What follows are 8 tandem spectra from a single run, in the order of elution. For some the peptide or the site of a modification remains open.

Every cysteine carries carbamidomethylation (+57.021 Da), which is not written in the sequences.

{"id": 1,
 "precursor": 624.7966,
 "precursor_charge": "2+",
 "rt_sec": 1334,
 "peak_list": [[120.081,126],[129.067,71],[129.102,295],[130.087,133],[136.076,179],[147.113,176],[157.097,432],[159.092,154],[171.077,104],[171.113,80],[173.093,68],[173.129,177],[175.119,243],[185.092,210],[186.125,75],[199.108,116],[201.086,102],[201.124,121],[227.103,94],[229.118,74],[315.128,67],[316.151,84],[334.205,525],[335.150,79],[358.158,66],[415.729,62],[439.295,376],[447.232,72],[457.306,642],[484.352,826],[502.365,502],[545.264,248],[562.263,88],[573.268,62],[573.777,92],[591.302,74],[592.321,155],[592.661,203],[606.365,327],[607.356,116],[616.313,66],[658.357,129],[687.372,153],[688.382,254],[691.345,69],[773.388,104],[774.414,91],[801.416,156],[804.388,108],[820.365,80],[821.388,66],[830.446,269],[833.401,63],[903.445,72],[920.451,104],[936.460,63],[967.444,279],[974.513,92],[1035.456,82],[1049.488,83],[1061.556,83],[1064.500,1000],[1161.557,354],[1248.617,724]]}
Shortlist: {"SPPYQ[+0.9840]LDSQGR": "90%"}
Modified residues: deamidation on Q5
Calculated mass: 1247.5782 Da
Mass error: +0.3 ppm
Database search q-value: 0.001
Fragment matches: 175.119 = y(1); 447.232 = y(4); 562.263 = y(5); 804.388 = y(7); 967.444 = y(8); 1064.500 = y(9); 1161.557 = y(10); 185.092 = b(2); 157.097 = a(2); 316.151 = internal-LDS; 136.076 = Imm-Y

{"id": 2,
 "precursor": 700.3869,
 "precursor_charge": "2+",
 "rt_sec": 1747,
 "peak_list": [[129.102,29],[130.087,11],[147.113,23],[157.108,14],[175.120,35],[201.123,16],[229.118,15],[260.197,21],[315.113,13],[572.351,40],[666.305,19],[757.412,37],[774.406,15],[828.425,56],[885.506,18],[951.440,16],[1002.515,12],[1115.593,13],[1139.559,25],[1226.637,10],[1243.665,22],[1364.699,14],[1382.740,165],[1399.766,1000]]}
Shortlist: {"RQLVESDINGLR": "90%"}
Modified residues: none
Calculated mass: 1398.7579 Da
Mass error: +0.9 ppm
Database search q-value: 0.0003
Fragment matches: 175.120 = y(1); 572.351 = y(5); 774.406 = y(7); 1002.515 = y(9); 1115.593 = y(10); 1243.665 = y(11); 828.425 = b(7); 157.108 = y(1)-18; 1226.637 = y(11)-17; 1399.766 = prec

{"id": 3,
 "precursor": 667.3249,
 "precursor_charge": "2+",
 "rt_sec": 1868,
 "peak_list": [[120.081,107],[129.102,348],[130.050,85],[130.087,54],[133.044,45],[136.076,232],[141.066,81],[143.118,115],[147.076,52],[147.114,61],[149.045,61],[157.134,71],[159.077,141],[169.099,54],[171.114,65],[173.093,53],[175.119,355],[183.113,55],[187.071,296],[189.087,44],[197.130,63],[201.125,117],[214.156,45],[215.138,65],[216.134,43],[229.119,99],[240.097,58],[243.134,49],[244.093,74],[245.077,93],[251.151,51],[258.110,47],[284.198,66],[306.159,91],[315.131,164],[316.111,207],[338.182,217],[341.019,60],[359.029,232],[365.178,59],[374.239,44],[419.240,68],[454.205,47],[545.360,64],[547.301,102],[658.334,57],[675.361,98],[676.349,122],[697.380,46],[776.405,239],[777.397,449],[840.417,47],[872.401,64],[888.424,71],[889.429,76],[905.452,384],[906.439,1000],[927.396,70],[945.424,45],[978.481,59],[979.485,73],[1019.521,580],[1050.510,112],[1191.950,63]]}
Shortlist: {"ADQIETQ[+0.9840]QLMR": "90%"}
Modified residues: deamidation on Q7
Calculated mass: 1332.6344 Da
Mass error: +0.7 ppm
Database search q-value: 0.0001
Fragment matches: 175.119 = y(1); 306.159 = y(2); 419.240 = y(3); 547.301 = y(4); 676.349 = y(5); 777.397 = y(6); 906.439 = y(7); 1019.521 = y(8); 187.071 = b(2); 315.131 = b(3); 888.424 = y(7)-18; 159.077 = a(2); 215.138 = internal-IE-28; 243.134 = internal-IE; 244.093 = internal-DQ; 258.110 = internal-Q[+0.9840]Q; 889.429 = y(7)-18 isotope

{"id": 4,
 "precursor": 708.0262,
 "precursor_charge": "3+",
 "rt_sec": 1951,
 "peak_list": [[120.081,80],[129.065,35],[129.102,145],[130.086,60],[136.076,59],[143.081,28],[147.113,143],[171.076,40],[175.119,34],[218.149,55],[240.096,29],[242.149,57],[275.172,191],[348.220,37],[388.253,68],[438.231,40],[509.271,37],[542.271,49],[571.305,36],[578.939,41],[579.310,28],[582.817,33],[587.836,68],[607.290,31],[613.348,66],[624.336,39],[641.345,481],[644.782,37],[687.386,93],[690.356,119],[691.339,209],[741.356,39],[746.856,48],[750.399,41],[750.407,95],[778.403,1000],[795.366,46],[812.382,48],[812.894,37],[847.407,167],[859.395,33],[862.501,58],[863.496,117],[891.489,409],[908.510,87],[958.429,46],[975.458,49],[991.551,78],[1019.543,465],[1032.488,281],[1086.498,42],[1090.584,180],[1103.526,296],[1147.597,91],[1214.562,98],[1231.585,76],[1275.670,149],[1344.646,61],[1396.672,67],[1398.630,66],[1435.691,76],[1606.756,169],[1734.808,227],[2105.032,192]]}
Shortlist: {"M[+15.9949]REIVLTQTGQCGNQIGAK selected as M+2": "90%"}
Modified residues: oxidation on M1
Calculated mass: 2119.0514 Da
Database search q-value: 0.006
Fragment matches: 147.113 = y(1); 218.149 = y(2); 275.172 = y(3); 388.253 = y(4); 687.386 = y(7); 847.407 = y(8); 975.458 = y(9); 1032.488 = y(10); 129.102 = y(1)-18; 130.086 = y(1)-17; 958.429 = y(9)-17; 1344.646 = y(13)-18

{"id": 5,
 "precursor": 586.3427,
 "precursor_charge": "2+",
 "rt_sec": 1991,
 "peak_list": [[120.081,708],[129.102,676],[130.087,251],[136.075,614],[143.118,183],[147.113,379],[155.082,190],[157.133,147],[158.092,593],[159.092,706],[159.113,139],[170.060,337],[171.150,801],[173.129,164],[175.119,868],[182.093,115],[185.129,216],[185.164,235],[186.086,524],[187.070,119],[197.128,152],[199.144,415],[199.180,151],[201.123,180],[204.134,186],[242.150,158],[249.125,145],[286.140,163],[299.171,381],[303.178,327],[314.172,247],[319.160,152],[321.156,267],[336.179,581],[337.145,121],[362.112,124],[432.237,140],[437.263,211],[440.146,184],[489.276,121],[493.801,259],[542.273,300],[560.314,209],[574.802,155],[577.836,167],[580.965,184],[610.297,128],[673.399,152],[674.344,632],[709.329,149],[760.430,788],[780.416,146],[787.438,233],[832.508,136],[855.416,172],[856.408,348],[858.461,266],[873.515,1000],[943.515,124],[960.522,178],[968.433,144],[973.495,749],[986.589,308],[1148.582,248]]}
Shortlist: unassigned

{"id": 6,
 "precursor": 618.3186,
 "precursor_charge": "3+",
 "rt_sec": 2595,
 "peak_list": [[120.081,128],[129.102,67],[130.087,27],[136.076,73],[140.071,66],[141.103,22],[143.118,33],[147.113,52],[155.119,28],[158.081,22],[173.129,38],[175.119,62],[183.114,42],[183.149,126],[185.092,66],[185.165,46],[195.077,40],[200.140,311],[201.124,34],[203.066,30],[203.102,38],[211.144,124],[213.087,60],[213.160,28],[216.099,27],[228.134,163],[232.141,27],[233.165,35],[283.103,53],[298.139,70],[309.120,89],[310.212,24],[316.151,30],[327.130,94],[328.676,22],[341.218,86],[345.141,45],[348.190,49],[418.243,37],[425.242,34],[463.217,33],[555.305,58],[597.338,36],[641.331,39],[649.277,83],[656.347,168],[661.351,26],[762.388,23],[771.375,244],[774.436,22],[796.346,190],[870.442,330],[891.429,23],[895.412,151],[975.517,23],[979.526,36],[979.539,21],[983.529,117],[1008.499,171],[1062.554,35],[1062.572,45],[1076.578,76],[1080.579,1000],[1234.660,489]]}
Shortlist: {"ETNLDSLPLVDTHSK[+27.9949]R": "85%"}
Modified residues: formylation on K15
Calculated mass: 1851.9327 Da
Mass error: +0.7 ppm
Fragment matches: 175.119 = y(1); 418.243 = y(3); 555.305 = y(4); 656.347 = y(5); 328.676 = y(5)(2+); 771.375 = y(6); 870.442 = y(7); 983.529 = y(8); 1080.579 = y(9); 597.338 = y(10)(2+); 345.141 = b(3); 1062.572 = y(9)-18; 213.087 = b(2)-18; 327.130 = b(3)-18; 203.102 = a(2); 173.129 = internal-SL-28; 183.114 = internal-SL-18; 183.149 = internal-LP-28; 185.165 = internal-LV-28; 200.140 = internal-NL-28; 201.124 = internal-SL; 203.066 = internal-DS; 211.144 = internal-LP; 213.160 = internal-LV; 216.099 = internal-TN; 228.134 = internal-NL; 298.139 = internal-LDS-18; 310.212 = internal-PLV; 316.151 = internal-LDS; 425.242 = internal-PLVD

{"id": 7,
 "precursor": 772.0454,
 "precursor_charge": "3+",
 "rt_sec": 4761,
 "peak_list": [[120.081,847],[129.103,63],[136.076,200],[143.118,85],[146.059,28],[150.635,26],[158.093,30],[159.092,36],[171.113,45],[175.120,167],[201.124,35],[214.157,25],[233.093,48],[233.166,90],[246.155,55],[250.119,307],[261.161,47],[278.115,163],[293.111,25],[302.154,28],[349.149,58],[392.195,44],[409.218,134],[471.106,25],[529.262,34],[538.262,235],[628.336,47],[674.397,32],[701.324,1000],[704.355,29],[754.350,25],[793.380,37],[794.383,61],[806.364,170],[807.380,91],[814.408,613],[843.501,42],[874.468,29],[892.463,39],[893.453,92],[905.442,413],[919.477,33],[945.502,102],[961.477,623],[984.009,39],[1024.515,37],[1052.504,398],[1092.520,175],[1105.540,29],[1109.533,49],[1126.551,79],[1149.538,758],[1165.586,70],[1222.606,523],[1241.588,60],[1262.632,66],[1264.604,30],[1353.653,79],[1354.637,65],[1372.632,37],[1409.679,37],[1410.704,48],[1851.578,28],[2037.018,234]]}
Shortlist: {"NYAEAK[+14.0157]DVFLGMFLYEYAR": "60%", "NYAE[+14.0157]AKDVFLGMFLYEYAR": "15%", "NYAEAKD[+14.0157]VFLGMFLYEYAR": "10%"}
Fragment matches for the first candidate: 175.120 = y(1); 246.155 = y(2); 409.218 = y(3); 538.262 = y(4); 701.324 = y(5); 814.408 = y(6); 961.477 = y(7); 1092.520 = y(8); 1149.538 = y(9); 1262.632 = y(10); 1409.679 = y(11); 2037.018 = y(17); 278.115 = b(2); 349.149 = b(3); 806.364 = b(7); 905.442 = b(8); 1052.504 = b(9); 1165.586 = b(10); 1222.606 = b(11); 1353.653 = b(12); 158.093 = y(1)-17; 392.195 = y(3)-17; 250.119 = a(2); 1024.515 = a(9); 143.118 = internal-LG-28; 171.113 = internal-LG; 214.157 = internal-AK[+14.0157]; 233.166 = internal-FL-28; 261.161 = internal-FL; 293.111 = internal-YE; 302.154 = internal-LGM; 120.081 = Imm-F; 136.076 = Imm-Y

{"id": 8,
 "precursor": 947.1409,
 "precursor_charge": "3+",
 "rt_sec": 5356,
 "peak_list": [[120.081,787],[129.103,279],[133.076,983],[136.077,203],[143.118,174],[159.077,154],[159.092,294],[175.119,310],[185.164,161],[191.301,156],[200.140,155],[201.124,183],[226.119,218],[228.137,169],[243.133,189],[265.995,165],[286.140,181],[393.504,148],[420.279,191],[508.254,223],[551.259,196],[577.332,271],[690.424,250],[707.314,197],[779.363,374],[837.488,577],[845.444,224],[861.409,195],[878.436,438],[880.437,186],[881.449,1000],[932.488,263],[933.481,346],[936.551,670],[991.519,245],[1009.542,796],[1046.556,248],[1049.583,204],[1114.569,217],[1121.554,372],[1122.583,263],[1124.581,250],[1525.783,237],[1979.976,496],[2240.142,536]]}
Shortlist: {"GDLENAFLNLVQCIQN[+0.9840]KPLYFADR": "80%", "GDLEN[+0.9840]AFLNLVQCIQNKPLYFADR": "5%"}
Fragment matches for the first candidate: 175.119 = y(1); 508.254 = y(4); 881.449 = y(7); 1009.542 = y(8); 1124.581 = y(9); 933.481 = y(15)(2+); 1979.976 = y(16); 2240.142 = y(18); 286.140 = b(3); 991.519 = y(8)-18; 120.081 = Imm-F; 136.077 = Imm-Y

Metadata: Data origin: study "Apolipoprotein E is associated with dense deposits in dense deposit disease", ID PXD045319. The sample was sourced from Homo sapiens. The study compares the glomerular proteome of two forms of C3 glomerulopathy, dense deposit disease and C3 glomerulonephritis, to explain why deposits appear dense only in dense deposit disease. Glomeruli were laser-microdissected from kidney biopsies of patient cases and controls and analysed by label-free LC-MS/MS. Sample conditions: material: laser-microdissected glomeruli (FFPE kidney biopsy). Digest: trypsin.